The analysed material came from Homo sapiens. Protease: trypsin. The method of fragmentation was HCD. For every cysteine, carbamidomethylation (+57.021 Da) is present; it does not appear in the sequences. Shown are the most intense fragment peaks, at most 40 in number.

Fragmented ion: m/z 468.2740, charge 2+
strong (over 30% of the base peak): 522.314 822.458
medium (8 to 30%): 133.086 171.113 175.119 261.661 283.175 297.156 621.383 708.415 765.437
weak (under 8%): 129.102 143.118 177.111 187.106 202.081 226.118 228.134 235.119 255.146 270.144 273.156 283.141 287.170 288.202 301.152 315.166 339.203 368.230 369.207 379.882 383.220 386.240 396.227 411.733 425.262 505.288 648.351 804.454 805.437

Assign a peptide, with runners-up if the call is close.
LGGSVPHLR
Assignment confidence: 99%

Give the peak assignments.
y4+ = 522.314, y8+ = 822.458, y7+ = 765.437, b4-H2O+ = 297.156, y4++ = 261.661, b2+ = 171.113, y5+ = 621.383, y6+ = 708.415, y1+ = 175.119, b4+ = 315.166, a2+ = 143.118, y4-NH3+ = 505.288, b3+ = 228.134, y8++ = 411.733, y3+ = 425.262, y2+ = 288.202, GGS internal = 202.081, PH internal = 235.119, y8-NH3+ = 805.437, a4+ = 287.170, GGSV internal = 301.152, y8-H2O+ = 804.454, b5-H2O+ = 396.227, y7++ = 383.220, b7+ = 648.351, SV internal = 187.106

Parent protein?
Sushi, von Willebrand factor type A, EGF and pentraxin domain-containing protein 1 (SVEP1, Q4LDE5), residues 1634 to 1642.

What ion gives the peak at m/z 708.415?
The ion at m/z 708.415 is y6+, corresponding to the last 6 residues (SVPHLR), charge 1+.

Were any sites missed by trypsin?
No missed sites.